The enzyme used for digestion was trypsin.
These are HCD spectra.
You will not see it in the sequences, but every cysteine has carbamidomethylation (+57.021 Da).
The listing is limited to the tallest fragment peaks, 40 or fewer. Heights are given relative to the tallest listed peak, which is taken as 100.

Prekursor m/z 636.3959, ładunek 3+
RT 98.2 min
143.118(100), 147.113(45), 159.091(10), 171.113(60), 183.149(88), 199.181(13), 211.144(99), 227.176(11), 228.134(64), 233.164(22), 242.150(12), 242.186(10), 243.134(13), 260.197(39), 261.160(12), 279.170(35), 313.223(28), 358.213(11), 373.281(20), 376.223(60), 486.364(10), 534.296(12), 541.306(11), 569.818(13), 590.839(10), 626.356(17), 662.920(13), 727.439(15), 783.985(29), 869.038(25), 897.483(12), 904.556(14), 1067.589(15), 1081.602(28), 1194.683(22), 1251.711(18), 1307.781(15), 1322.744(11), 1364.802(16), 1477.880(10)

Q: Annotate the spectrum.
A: 147.113 y1, 260.197 y2, 373.281 y3, 486.364 y4, 662.920 y12^2, 727.439 y13^2, 783.985 y14^2, 869.038 y16^2, 904.556 y17^2, 171.113 b2, 228.134 b3, 242.186 y2-18, 143.118 a2, 199.181 int(IL-28), 227.176 int(IL), 242.150 int(AGI), 243.134 int(LE)

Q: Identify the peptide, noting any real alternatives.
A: VAGILEVGREVNLALLLK (confidence 0.99)

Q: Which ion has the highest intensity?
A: m/z 143.118 is identified as a2, representing the first 2 residues (VA), charge 1+, minus CO.

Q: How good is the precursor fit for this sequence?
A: The computed m/z is 636.3945; the error is therefore +2.3 ppm.